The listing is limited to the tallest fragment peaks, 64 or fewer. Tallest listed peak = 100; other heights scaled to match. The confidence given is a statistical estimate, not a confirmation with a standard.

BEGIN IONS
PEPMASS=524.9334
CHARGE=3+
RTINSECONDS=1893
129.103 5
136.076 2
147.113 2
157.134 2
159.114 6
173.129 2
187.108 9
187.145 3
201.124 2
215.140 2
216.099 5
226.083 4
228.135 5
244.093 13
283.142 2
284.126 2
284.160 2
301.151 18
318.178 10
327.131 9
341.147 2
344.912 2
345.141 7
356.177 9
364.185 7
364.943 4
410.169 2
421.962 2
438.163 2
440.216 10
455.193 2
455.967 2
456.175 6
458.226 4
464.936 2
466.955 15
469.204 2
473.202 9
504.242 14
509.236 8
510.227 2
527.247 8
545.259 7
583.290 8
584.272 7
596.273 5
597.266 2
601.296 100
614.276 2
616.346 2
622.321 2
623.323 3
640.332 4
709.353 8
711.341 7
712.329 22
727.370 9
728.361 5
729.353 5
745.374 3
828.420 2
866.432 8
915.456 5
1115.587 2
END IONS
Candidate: NETLSISVQPGEGNK (99%)
Modifications: none; Molecular formula: C65H109N19O26; Calculated monoisotopic mass: 1571.7791 Da; Bonds covered: 11 of 14; Observed mass: 1571.778 Da; Order not shown by the fragments: N1-E2, G11-E12, G13-N14
What each peak is: {"147.11": "y1", "318.18": "y3", "504.24": "y5", "601.30": "y6", "301.15": "y6++", "729.35": "y7", "828.42": "y8", "915.46": "y9", "244.09": "b2", "345.14": "b3", "458.23": "b4", "545.26": "b5", "745.37": "b7", "129.10": "y1-H2O", "583.29": "y6-H2O", "584.27": "y6-NH3", "711.34": "y7-H2O", "712.33": "y7-NH3", "356.18": "y7-H2O++", "226.08": "b2-H2O", "327.13": "b3-H2O", "440.22": "b4-H2O", "527.25": "b5-H2O", "640.33": "b6-H2O", "727.37": "b7-H2O", "216.10": "a2", "159.11": "internal-SV-CO", "173.13": "internal-LS-CO", "187.11": "internal-SV", "187.15": "internal-TL-CO", "201.12": "internal-LS", "215.14": "internal-TL", "228.14": "internal-VQ", "283.14": "internal-QPG", "284.13": "internal-PGE", "341.15": "internal-PGEG", "455.19": "internal-PGEGN"}

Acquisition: Sample: Homo sapiens. enzyme=trypsin. Tandem mass spectra were obtained by HCD.